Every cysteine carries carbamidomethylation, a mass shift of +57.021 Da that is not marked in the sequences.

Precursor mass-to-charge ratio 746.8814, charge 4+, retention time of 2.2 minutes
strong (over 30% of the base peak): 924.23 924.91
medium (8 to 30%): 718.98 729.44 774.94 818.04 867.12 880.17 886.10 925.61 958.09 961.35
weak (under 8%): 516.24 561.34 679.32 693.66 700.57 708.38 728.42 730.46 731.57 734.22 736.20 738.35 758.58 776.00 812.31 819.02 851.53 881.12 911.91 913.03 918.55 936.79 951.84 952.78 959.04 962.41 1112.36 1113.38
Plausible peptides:
* LTN(deam)GFEVTSYIGGEGHNLQEHSVILIR, probability 0.80
* none of these, probability 0.20
Assignments: 924.23 (y(25)+++) | 818.04 (y(22)+++) | 880.17 (y(16)++) | 958.09 (y(26)+++) | 867.12 (y(23)+++) | 886.10 (y(24)+++) | 774.94 (y(21)+++) | 851.53 (y(15)++) | 1112.36 (y(20)++) | 700.57 (y(6)+) | 516.24 (b(5)-H2O+) | 758.58 (y(13)++)

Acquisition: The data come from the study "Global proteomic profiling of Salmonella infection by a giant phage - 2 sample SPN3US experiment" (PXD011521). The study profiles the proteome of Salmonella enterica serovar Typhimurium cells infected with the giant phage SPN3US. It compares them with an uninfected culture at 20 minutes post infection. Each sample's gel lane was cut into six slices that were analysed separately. The peptides come from proteins digested with trypsin. Mass spectrometer used: LTQ Orbitrap Velos. Fragment tolerance: 0.5 m/z.